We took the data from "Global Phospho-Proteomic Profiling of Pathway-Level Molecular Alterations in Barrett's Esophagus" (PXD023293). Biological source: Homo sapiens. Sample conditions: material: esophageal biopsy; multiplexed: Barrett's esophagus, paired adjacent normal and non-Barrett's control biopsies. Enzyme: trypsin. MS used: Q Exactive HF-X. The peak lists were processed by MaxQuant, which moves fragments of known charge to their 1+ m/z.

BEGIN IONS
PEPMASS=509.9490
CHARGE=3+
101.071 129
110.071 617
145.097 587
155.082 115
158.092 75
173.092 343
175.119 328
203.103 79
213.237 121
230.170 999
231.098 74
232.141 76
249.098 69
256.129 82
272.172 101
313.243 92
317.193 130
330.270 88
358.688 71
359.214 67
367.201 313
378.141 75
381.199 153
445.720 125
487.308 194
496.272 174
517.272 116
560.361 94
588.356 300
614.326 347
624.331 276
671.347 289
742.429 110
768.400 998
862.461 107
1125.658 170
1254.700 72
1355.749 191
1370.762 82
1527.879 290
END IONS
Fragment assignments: 145.097 [a2] | 155.082 [b2-H2O] | 158.092 [y1-NH3] | 173.092 [b2] | 175.119 [y1] | 203.103 [TE-CO internal] | 230.170 [cleaved tag] | 231.098 [TE internal] | 256.129 [b3-H2O] | 317.193 [y3] | 487.308 [EK(tmt) internal] | 517.272 [y5] | 588.356 [TEK(tmt) internal] | 614.326 [y6] | 671.347 [y7] | 742.429 [b5-H2O] | 768.400 [y8] | 1125.658 [y9] | 1254.700 [y10] | 1355.749 [y11]
ID: TATEK(tmt)PGPAEAAR (0.99)
Mods: a TMT 6/10/11-plex tag on K5
Molecular formula: C62[13C]4H111N18[15N]O22
Monoisotopic mass: 1526.8256 Da
Mass error: -0.3 ppm
Explained intensity: 64%
Cleavages seen: 9 of 12
Protein: NADPH:adrenodoxin oxidoreductase, mitochondrial (FDXR, P22570)
Protein positions: 283-295
Organism: Homo sapiens
Precursor neutral mass: 1526.825 Da